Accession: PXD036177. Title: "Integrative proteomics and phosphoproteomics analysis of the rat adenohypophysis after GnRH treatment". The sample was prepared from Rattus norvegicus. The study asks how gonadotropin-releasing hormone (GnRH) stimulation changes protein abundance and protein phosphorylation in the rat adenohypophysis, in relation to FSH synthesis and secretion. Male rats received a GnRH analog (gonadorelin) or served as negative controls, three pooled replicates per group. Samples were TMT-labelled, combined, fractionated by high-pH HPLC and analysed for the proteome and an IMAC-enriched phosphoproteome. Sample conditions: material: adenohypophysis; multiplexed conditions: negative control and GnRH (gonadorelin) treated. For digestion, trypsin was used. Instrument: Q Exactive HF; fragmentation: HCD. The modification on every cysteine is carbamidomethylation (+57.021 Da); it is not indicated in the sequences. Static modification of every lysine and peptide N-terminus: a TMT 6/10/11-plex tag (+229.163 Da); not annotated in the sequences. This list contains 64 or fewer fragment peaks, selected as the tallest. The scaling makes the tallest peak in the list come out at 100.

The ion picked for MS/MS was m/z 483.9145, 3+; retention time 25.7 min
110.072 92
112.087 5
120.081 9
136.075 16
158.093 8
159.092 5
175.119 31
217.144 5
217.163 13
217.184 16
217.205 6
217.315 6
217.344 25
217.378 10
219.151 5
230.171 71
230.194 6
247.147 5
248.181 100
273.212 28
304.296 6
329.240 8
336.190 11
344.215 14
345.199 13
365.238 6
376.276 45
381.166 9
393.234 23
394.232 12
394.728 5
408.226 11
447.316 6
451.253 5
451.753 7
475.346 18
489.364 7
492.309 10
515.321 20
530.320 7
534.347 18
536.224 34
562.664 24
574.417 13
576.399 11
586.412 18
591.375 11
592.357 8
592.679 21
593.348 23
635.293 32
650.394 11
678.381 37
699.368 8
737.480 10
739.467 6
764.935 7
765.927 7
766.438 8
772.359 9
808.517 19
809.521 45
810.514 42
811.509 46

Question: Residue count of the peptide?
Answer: The peptide is 9 residues long.

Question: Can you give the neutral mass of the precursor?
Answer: M = (m/z − 1.00728) × 3 = 1448.722 Da.

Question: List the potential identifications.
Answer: VWYHVCSNR 99%

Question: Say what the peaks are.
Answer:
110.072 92 immonium H
112.087 5 immonium R-NH3
120.081 9 ?
136.075 16 immonium Y
158.093 8 y1-NH3
159.092 5 immonium W
175.119 31 y1
217.144 5 ?
217.163 13 ?
217.184 16 ?
217.205 6 ?
217.315 6 ?
217.344 25 ?
217.378 10 ?
219.151 5 ?
230.171 71 tag ion
230.194 6 ?
247.147 5 ?
248.181 100 ?
273.212 28 ?
304.296 6 ?
329.240 8 b1
336.190 11 ?
344.215 14 ?
345.199 13 ?
365.238 6 ?
376.276 45 ?
381.166 9 ?
393.234 23 ?
394.232 12 ?
394.728 5 ?
408.226 11 b4 2+
447.316 6 ?
451.253 5 ?
451.753 7 ?
475.346 18 ?
489.364 7 ?
492.309 10 ?
515.321 20 b2
530.320 7 ?
534.347 18 ?
536.224 34 y4
562.664 24 ?
574.417 13 ?
576.399 11 ?
586.412 18 ?
591.375 11 ?
592.357 8 ?
592.679 21 ?
593.348 23 ?
635.293 32 y5
650.394 11 a3
678.381 37 b3
699.368 8 ?
737.480 10 ?
739.467 6 ?
764.935 7 ?
765.927 7 ?
766.438 8 ?
772.359 9 y6
808.517 19 ?
809.521 45 ?
810.514 42 ?
811.509 46 ?

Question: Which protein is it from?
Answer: ATP-dependent RNA helicase DDX1 (Ddx1, Q641Y8), residues 626 to 634.

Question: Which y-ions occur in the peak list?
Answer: y1, y4, y5 and y6.

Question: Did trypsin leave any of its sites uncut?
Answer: None were missed.

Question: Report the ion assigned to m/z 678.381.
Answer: For m/z 678.381, the assignment is b3: the first 3 residues (VWY), charge 1+.